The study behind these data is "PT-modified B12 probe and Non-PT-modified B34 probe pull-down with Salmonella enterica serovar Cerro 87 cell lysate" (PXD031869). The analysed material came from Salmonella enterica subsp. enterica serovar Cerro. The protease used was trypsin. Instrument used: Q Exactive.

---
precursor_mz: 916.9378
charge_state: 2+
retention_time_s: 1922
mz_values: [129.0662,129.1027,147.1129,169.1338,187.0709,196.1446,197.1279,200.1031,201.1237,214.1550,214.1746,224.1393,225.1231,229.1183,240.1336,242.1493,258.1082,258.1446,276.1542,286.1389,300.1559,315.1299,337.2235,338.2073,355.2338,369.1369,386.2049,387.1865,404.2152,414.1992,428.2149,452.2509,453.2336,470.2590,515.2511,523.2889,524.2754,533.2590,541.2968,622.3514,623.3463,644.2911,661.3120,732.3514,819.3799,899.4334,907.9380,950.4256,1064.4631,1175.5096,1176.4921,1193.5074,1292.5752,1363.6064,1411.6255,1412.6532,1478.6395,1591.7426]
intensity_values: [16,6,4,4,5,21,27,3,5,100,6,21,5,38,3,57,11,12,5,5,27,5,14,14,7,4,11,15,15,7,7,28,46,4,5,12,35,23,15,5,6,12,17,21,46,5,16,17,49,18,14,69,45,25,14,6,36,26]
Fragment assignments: y1-H2O = 129.10, y1 = 147.11, int(DA) = 187.07, int(AQ) = 200.10, int(ID-CO) = 201.12, a2 = 214.16, b2-H2O = 224.14, b2-NH3 = 225.12, int(ID) = 229.12, b2 = 242.15, int(QE) = 258.11, y2-H2O = 258.14, y2 = 276.15, int(DAV) = 286.14, int(IDA) = 300.16, b3-H2O = 337.22, b3-NH3 = 338.21, b3 = 355.23, y3-H2O = 386.20, y3-NH3 = 387.19, y3 = 404.22, int(AVEN) = 414.20, b4-H2O = 452.25, b4-NH3 = 453.23, b4 = 470.26, y4-H2O = 515.25, b5-H2O = 523.29, b5-NH3 = 524.28, y4 = 533.26, b5 = 541.30, b6-H2O = 622.35, b6-NH3 = 623.35, y5-NH3 = 644.29, y5 = 661.31, y6 = 732.35, y7 = 819.38, precursor-H2O++ = 907.94, y8 = 950.43, y9 = 1064.46, y10-H2O = 1175.51, y10-NH3 = 1176.49, y10 = 1193.51, y11 = 1292.58, y12 = 1363.61, y13 = 1478.64
Call: QIIDAVENMSAQEQEK (99%)
Intensity explained: 87%
Cleavages seen: 14 of 15
Observed mass: 1831.861 Da
Order not fixed by the main ion series: Q1-I2